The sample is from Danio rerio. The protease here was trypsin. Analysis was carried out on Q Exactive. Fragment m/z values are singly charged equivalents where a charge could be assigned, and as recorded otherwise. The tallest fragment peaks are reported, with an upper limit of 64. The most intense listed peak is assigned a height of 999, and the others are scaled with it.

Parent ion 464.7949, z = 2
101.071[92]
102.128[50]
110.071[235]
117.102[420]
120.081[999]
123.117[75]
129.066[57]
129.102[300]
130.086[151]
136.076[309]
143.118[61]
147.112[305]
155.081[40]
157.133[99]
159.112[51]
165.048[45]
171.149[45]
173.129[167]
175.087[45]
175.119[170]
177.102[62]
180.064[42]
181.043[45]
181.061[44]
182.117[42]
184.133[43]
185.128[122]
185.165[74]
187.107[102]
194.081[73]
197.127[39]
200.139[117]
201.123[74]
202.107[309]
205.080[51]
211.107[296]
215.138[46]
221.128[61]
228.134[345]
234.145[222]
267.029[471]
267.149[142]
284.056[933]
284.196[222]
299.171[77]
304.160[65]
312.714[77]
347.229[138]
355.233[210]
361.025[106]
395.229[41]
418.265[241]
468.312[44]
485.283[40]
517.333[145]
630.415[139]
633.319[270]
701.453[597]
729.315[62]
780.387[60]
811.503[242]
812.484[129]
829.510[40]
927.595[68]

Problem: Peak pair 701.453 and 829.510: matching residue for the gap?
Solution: Observed difference: 128.057. Matching residue: glutamine (Q). Residue mass: 128.059.

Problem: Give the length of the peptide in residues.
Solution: Its length is 9 residues.

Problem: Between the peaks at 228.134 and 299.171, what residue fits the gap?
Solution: The residue matching the gap of 71.037 is alanine (A), residue mass 71.037.

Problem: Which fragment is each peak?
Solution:
y1	147.11
y2	234.15
y3	347.23
y4	418.27
y5	517.33
y6	630.42
y7	701.45
y8	829.51
b2	228.13
b3	299.17
y1-H2O	129.10
y1-NH3	130.09
y4-NH3^2+	201.12
y8-H2O	811.50
y8-NH3	812.48
b2-NH3	211.11
b4-NH3	395.23
a2	200.14
ALV internal	284.20
ALVA internal	355.23
imm Q	101.07

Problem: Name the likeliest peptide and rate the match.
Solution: VQALVALSK (high, 99%)

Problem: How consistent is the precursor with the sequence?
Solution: Calculation gives m/z 464.7949, hence an error of -0.1 ppm.